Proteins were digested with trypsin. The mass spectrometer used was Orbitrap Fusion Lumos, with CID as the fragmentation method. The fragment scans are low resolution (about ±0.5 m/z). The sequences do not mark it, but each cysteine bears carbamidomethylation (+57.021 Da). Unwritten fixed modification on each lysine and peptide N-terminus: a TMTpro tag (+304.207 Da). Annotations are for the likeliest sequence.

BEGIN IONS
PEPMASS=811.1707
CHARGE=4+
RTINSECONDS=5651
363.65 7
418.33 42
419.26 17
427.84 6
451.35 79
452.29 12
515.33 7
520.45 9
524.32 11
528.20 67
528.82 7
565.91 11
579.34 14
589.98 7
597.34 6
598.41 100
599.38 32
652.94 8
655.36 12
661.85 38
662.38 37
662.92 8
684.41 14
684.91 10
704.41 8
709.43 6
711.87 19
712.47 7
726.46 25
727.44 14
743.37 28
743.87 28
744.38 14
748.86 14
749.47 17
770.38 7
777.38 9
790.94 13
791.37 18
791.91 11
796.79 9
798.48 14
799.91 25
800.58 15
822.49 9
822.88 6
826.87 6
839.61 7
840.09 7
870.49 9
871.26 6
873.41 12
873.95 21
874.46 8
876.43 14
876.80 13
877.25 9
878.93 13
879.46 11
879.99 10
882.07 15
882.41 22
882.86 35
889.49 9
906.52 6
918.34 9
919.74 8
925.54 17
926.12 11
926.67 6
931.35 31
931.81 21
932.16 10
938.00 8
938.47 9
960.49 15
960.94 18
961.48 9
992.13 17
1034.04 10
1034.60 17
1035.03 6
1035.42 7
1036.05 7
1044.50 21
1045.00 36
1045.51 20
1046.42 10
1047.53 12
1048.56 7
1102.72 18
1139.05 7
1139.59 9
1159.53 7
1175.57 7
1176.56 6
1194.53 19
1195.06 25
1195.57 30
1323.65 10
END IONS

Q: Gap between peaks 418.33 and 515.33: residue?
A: The step is 97.00; proline (P) has residue mass 97.05 and matches it.

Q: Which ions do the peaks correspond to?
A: 451.35: y1, 598.41: y2, 726.46: y3, 427.84: y4^2, 925.54: y5, 520.45: y6^2, 822.49: y11^2, 878.93: y12^2, 960.49: y13^2, 1034.04: y14^2, 418.33: b1, 515.33: b2, 889.49: b6, 1047.53: b8, 1175.57: b9, 661.85: b10^2, 743.37: b11^2, 799.91: b12^2, 873.41: b13^2, 938.00: b14^2, 1045.00: b16^2, 1194.53: b19^2, 709.43: y3-NH3, 452.29: y1+i, 599.38: y2+i, 727.44: y3+i, 1048.56: b8+i, 1176.56: b9+i

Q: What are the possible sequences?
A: LPSTGEGTQFYLFENVDNAQQFK (confident)